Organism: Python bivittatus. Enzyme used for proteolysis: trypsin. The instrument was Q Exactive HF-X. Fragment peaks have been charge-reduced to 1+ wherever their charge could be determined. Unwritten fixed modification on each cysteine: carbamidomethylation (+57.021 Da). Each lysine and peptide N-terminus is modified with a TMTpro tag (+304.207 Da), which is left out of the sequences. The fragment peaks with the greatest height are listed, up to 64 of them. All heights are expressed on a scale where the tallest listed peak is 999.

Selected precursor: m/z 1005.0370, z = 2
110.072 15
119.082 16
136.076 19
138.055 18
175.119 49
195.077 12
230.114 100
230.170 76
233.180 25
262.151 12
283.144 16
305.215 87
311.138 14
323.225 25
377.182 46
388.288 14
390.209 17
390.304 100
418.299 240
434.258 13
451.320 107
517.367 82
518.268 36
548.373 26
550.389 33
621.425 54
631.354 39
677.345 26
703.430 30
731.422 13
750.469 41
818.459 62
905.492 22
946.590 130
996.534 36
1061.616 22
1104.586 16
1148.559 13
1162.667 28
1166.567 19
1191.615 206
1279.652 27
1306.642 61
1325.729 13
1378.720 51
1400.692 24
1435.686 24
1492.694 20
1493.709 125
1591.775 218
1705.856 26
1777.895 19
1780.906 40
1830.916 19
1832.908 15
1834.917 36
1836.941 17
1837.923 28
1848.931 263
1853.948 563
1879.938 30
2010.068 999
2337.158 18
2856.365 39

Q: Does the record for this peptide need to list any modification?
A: The answer is no.

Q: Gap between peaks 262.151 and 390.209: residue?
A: A difference of 128.058 is observed; it matches glutamine (Q), residue mass 128.059.

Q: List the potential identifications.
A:
#1 IVGEDSCTLVIQQSR 0.99

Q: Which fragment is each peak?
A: 175.119 [y1], 262.151 [y2], 390.209 [y3], 518.268 [y4], 631.354 [y5], 1104.586 [y9], 1191.615 [y10], 1306.642 [y11], 1435.686 [y12], 1492.694 [y13], 1591.775 [y14], 418.299 [b1], 517.367 [b2], 703.430 [b4], 818.459 [b5], 905.492 [b6], 1166.567 [b8], 1279.652 [b9], 1378.720 [b10], 1148.559 [b8-H2O], 390.304 [a1], 305.215 [cleaved tag]

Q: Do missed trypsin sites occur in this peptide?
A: No.

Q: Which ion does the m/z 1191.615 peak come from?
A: m/z 1191.615 = y10; the last 10 residues (SCTLVIQQSR), charge 1+.

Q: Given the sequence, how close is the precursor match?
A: Referenced to the computed m/z of 1005.0365, the error is +0.5 ppm.